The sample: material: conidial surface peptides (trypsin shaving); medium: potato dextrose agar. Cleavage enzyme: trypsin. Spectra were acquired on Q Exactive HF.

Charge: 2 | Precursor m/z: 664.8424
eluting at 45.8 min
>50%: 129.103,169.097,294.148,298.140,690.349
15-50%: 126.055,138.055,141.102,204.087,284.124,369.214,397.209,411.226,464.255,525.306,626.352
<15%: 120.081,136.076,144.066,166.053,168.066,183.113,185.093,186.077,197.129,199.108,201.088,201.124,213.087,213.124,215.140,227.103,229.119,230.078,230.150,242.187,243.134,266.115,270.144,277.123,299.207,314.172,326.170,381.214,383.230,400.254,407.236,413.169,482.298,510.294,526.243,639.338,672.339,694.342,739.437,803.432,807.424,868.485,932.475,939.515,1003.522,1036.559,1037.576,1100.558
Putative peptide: IDPAELPEGIKM(ox), 99%
Modifications: oxidation on M12; Intensity explained: 58%; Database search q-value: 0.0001; Residues the ladder does not order: I1-D2, P7-E8
Assigned peaks: {"y1": 166.053, "a2": 201.124, "b2": 229.119, "y2-CH4SO": 230.150, "y2-NH3": 277.123, "DPA internal": 284.124, "y2": 294.148, "PAE internal": 298.140, "GIK internal": 299.207, "AEL internal": 314.172, "b3": 326.170, "a4": 369.214, "b4": 397.209, "y4-CH4SO": 400.254, "y3": 407.236, "PAEL internal": 411.226, "DPAE internal": 413.169, "y4": 464.255, "PEGIK internal": 525.306, "b5": 526.243, "y6-CH4SO": 626.352, "b6": 639.338, "y6-H2O": 672.339, "y6": 690.349, "y7-CH4SO": 739.437, "y7": 803.432, "y8": 932.475, "y9-CH4SO": 939.515, "y9": 1003.522, "y10": 1100.558}